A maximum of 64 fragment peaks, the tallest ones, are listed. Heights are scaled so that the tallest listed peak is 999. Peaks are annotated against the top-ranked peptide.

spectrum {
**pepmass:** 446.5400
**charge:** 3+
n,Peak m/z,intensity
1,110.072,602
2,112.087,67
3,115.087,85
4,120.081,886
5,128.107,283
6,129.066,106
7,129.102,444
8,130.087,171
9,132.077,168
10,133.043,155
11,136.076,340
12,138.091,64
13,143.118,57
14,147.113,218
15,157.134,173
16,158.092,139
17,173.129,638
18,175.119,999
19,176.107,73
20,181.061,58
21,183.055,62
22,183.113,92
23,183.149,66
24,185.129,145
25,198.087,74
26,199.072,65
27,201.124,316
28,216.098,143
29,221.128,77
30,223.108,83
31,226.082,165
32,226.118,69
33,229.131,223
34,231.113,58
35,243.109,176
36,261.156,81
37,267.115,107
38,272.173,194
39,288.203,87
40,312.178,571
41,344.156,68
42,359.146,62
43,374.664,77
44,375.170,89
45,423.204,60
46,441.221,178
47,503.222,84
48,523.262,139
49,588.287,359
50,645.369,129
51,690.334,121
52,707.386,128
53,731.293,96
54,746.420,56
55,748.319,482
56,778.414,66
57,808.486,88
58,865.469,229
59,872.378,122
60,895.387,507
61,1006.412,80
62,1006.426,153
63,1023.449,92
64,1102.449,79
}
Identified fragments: 175.119 -> y1; 312.178 -> y2; 441.221 -> y3; 588.287 -> y4; 748.319 -> y5; 374.664 -> y5^2+; 895.387 -> y6; 1023.449 -> y7; 201.124 -> b2; 158.092 -> y1-NH3; 731.293 -> y5-NH3; 1006.426 -> y7-NH3; 503.222 -> y7-H2O^2+; 183.113 -> b2-H2O; 173.129 -> a2; 198.087 -> int(TN-H2O); 216.098 -> int(TN); 243.109 -> int(NQ); 344.156 -> int(TNQ); 110.072 -> imm(H); 112.087 -> imm(R-NH3); 120.081 -> imm(F); 133.043 -> imm(C(cam))
Putative IDs: {"VTNQFC[+57.0215]FEHR": "near certain, 99%"}
Modifications: carbamidomethylation on C6; Formula: C58H84N18O17S; Theoretical neutral mass: 1336.5983 Da; Intensity explained: 57%; Bonds covered: 8 of 9; Neutral mass: 1336.598 Da; Order taken from the database: V1-T2

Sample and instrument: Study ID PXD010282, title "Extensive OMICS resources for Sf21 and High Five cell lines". Species in the dataset: Spodoptera frugiperda and Trichoplusia ni. Protease: trypsin. Where isotope peaks gave a fragment's charge, it was converted to its singly charged m/z.